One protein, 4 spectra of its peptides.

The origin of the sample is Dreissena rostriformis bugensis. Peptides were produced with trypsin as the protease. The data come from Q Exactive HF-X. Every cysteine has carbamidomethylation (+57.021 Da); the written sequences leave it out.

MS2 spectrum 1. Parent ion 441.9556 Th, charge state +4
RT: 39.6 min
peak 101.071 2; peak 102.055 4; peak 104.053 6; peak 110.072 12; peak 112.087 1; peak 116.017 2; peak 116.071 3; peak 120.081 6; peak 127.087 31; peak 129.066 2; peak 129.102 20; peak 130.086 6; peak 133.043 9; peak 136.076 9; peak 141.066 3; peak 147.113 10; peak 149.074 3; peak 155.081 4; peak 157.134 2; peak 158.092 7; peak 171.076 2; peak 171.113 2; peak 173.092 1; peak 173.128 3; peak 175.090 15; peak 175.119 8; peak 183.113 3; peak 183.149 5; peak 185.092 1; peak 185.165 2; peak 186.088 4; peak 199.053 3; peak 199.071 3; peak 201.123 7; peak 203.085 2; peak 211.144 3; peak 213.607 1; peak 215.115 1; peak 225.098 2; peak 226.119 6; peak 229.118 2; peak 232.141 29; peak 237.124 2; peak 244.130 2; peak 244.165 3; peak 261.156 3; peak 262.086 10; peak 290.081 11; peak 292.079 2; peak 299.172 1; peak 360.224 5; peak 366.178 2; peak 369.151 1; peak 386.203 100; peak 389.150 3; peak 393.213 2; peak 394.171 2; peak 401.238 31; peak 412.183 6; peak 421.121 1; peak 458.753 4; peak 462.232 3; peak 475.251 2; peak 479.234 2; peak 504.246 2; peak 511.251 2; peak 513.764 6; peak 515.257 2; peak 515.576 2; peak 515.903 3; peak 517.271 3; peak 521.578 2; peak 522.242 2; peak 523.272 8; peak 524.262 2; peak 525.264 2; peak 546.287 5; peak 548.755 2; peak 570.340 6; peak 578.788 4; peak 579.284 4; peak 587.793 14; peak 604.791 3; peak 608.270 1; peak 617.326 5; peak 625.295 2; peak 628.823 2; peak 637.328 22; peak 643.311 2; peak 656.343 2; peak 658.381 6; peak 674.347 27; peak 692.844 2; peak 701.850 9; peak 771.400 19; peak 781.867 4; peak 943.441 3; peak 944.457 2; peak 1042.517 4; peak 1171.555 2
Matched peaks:
imm E 102.055
imm M 104.053
imm R-NH3 112.087
imm C(cam) 133.043
y1-NH3 158.092
a2 175.090
y1 175.119
b2 203.085
y2-NH3 215.115
y2 232.141
internal CEV 389.150
y7++ 401.238
internal MCE 421.121
y8++ 458.753
y5 517.271
y13+++ 521.578
y9++ 523.272
y10-H2O++ 578.788
y10-NH3++ 579.284
y10++ 587.793
y11-NH3++ 628.823
y11++ 637.328
y6-NH3 656.343
y12-H2O++ 692.844
y12++ 701.850
y13++ 781.867
Match: AMCEVEEDKRGIDGR (prob. 99%)

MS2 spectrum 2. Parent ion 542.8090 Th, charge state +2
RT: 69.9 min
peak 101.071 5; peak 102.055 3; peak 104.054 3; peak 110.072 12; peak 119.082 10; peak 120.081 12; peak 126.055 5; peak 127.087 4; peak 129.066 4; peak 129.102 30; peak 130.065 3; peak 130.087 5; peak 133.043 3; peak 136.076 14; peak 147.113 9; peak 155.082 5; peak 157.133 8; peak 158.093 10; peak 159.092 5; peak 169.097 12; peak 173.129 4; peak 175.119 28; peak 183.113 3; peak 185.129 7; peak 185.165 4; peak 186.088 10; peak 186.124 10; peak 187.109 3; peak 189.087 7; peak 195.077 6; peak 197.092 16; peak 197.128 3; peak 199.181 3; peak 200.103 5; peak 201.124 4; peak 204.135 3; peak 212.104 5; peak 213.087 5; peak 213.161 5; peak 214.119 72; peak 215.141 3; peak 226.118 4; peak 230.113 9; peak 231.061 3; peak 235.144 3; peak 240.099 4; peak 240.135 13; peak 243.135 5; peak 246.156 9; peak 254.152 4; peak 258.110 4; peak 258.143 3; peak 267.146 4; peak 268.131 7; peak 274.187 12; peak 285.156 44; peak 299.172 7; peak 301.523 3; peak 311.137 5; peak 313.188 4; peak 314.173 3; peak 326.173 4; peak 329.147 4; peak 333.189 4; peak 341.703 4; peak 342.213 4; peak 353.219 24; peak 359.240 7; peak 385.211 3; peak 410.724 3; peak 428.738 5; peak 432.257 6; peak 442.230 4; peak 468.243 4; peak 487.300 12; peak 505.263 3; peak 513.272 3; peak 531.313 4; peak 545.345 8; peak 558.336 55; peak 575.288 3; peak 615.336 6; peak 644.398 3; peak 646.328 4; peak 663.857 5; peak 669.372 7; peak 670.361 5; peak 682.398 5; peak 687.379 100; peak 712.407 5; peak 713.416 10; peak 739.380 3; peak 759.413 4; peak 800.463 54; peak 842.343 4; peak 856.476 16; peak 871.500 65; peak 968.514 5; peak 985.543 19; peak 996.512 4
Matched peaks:
imm Q 101.071
imm E 102.055
internal AL-CO 157.133
y1-NH3 158.093
y1 175.119
internal AL 185.129
internal NA 186.088
a2 186.124
b2-NH3 197.092
internal AQ 200.103
b2 214.119
internal LE-CO 215.141
internal LE 243.135
y2 246.156
b3-H2O 267.146
b3-NH3 268.131
b3 285.156
internal NAL 299.172
internal EAQ-H2O 311.137
internal AQL 313.188
internal ALE 314.173
internal EAQ 329.147
y3-NH3 342.213
y3 359.240
internal ALEA 385.211
internal LEAQ 442.230
y4 487.300
y5 558.336
y6-H2O 669.372
y6 687.379
y7 800.463
y8 871.500
y9-NH3 968.514
y9 985.543
Match: VNALEAQLAR (prob. 99%)

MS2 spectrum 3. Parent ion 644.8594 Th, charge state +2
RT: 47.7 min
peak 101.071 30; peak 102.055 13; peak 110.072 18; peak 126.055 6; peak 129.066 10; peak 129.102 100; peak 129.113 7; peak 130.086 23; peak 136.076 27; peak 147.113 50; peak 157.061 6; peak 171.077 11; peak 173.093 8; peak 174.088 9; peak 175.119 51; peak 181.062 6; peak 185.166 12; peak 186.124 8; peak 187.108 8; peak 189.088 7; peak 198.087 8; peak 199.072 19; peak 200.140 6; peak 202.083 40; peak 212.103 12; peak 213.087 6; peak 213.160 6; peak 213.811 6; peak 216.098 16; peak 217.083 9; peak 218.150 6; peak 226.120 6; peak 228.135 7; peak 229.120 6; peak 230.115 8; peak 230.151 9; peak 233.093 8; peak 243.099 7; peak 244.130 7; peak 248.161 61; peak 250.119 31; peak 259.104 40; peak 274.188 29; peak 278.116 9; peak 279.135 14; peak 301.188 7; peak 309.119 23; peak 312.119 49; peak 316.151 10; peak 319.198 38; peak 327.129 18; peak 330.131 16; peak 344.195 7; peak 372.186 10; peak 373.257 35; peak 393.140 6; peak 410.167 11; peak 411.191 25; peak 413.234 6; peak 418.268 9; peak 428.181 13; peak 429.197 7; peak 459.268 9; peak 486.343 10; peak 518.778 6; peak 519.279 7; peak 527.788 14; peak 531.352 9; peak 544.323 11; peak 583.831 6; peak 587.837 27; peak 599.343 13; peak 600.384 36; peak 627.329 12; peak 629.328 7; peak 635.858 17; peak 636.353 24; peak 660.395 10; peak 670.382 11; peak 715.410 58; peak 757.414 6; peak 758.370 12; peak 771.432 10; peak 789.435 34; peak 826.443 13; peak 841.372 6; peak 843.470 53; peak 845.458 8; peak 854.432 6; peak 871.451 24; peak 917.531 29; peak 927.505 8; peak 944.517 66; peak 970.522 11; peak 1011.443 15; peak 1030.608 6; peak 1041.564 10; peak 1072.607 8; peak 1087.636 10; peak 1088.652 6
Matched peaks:
imm E 102.055
y1-H2O 129.102
y1-NH3 130.086
y1 147.113
a2 174.088
b2 202.083
y2-H2O 230.151
y2 248.161
b3 259.104
y3-H2O 301.188
y3 319.198
a4 344.195
b4 372.186
y4 418.268
y8++ 459.268
y5 531.352
y10++ 544.323
y11++ 587.837
b6 629.328
precursor-H2O++ 635.858
precursor-NH3++ 636.353
y6 660.395
b7 758.370
y7-H2O 771.432
y7 789.435
b8-NH3 854.432
b8 871.451
y8 917.531
b9 970.522
y9 1030.608
b10 1041.564
y10 1087.636
Match: NSGLKEELVATK (prob. 99%)
Probable co-eluting peptide: ESQTQDNIVVR (2+), giving y1 175.119, b2 217.083, y2 274.188, y3 373.257, y4 486.343, y5 600.384, y6 715.410, y7 843.470, y8 944.517

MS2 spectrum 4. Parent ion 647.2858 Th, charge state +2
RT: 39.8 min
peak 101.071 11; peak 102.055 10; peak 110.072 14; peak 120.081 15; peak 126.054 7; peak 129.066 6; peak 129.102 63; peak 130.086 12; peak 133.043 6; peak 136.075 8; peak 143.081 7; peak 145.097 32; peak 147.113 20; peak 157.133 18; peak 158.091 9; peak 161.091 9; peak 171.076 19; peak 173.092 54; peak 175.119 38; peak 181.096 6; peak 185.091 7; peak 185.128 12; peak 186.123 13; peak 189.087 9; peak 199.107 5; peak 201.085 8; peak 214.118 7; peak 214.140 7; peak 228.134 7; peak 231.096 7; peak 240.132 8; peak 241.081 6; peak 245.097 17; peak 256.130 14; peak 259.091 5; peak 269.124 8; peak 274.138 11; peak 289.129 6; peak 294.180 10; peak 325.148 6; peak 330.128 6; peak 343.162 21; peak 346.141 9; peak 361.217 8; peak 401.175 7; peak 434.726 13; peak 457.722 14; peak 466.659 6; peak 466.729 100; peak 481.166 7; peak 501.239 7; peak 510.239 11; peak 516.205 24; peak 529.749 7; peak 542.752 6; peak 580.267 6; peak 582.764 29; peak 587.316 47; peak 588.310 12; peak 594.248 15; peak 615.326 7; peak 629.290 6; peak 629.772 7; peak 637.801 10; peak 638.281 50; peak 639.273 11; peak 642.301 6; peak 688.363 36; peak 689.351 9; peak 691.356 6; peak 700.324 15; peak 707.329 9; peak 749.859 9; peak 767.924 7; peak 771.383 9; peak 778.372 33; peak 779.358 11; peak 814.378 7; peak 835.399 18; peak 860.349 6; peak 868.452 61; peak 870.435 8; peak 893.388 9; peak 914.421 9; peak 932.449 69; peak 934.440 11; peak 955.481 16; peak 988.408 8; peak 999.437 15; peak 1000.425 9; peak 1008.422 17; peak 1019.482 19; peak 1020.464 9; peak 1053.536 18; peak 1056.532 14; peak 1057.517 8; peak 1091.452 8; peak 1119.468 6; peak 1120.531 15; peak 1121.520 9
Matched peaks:
imm Q 101.071
a1 102.055
imm C(cam) 133.043
y1-NH3 158.091
y1 175.119
b2-NH3 269.124
y2-NH3 289.129
b3 401.175
b4 516.205
y9++ 582.764
y4 594.248
precursor-H2O++ 638.281
b6 700.324
y5 707.329
y6 778.372
b7 860.349
y7 893.388
b8 988.408
y8 1008.422
a9 1091.452
b9 1119.468
Match: ERDDAICQMR (prob. 99%)

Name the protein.
Rootletin-like coiled-coil domain-containing protein (DPMN_119769, A0A9D4GJU7, Dreissena polymorpha).